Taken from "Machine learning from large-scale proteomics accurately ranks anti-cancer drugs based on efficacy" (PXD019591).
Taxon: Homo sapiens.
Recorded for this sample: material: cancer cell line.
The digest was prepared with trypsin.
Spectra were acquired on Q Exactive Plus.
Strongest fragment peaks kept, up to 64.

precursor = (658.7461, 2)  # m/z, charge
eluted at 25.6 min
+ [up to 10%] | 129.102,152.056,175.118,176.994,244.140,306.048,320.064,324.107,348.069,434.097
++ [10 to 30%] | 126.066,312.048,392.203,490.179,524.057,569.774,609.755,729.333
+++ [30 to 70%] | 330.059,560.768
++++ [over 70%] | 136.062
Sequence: RS[Phospho]PS[Phospho]PPEAC[Carbamidomethyl]R (prob. 0.90)
Precursor error: -0.4 ppm | Protein: Interferon regulatory factor 8 (IRF8, Q02556) | Protein positions: 161-170 | Precursor neutral mass: 1315.478 Da
Fragment matches:
* 175.118 = y(1)
* 324.107 = b(2)
* 490.179 = b(4)-H3PO4
* 609.755 = p-H3PO4++
* 729.333 = y(6)